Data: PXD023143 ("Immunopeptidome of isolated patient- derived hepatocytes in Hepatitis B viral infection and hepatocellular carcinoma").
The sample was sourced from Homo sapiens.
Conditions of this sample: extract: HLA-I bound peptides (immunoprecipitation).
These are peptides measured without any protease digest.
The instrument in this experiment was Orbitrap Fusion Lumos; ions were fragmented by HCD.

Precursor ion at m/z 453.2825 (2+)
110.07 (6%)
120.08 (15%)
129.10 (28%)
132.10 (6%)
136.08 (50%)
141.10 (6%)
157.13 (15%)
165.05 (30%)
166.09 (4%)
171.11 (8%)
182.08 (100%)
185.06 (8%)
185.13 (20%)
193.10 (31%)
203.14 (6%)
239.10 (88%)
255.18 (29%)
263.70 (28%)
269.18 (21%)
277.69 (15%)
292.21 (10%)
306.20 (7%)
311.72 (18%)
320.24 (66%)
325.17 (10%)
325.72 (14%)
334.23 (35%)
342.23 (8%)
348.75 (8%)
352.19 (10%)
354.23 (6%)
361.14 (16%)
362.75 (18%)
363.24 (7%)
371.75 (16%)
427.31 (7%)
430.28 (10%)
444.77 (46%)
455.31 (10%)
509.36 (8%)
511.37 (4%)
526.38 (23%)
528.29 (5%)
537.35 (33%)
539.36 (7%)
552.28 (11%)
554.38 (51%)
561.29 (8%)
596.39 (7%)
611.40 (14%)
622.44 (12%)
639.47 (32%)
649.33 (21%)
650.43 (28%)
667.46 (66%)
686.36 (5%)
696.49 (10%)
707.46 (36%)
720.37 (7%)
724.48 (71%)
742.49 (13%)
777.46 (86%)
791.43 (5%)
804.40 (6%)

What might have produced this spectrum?
KGRIVLGY
Assignment confidence: 0.99
Also possible: -

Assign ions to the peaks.
y1: 182.08
y2: 239.10
y3: 352.19
y7: 777.46
b3: 342.23
b4: 455.31
b5: 554.38
b5++: 277.69
b6: 667.46
b6++: 334.23
b7: 724.48
b7++: 362.75
b5-NH3: 537.35
b5-NH3++: 269.18
b6-NH3: 650.43
b6-NH3++: 325.72
b7-NH3: 707.46
b7-NH3++: 354.23
a4: 427.31
a5: 526.38
a6: 639.47
a7: 696.49
p-NH3++: 444.77
LG internal: 171.11
immonium Y: 136.08

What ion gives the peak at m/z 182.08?
The m/z 182.08 peak is y1, meaning the last residue (Y), charge 1+.

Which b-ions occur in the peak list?
b3, b4, b5, b6 and b7.

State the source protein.
Aryl hydrocarbon receptor (AHR, P35869), residues 303 to 310.

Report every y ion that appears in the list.
y1, y2, y3 and y7.